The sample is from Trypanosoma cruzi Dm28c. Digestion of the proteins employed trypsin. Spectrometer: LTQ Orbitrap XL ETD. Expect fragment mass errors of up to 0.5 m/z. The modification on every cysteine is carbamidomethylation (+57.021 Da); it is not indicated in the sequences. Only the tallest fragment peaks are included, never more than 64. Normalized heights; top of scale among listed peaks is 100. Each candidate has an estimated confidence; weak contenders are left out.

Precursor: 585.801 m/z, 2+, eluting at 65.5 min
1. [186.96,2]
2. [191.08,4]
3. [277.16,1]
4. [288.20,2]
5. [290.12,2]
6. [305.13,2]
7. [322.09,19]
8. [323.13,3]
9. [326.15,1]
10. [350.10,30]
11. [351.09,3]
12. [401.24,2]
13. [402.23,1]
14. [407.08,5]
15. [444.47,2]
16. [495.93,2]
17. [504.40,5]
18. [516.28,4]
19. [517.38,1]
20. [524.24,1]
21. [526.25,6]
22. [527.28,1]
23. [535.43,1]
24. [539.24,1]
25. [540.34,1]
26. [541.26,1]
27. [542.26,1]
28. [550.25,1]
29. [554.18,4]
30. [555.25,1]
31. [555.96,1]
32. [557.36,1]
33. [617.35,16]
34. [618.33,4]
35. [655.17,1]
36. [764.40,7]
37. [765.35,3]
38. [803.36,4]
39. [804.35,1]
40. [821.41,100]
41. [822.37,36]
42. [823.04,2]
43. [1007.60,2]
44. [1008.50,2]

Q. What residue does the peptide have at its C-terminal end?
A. Residue: arginine (R).

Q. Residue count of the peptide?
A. Residue count: 9.

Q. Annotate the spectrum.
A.
y2 288.20
y3 401.24
y4 516.28
y5 617.35
y6 764.40
y7 821.41
y8^2 504.40
b2 350.10
b3 407.08
b4 554.18
y7-18 803.36
a2 322.09
a4 526.25
b2 13C 351.09
y4 13C 517.38
b4 13C 555.25
y5 13C 618.33
y6 13C 765.35
y7 13C 822.37

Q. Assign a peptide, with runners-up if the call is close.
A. YWGFTDILR
Estimated probability: 99%
Alternative assignments: none

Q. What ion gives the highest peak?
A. You are looking at y7 at m/z 821.41, which corresponds to the last 7 residues (GFTDILR), charge 1+.

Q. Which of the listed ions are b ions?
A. b2, b3 and b4.

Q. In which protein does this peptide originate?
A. 60S ribosomal protein L10 (ECC02_005312, A0A7J6Y4T4), residues 212 to 220 (other genes whose proteins hold it: 1).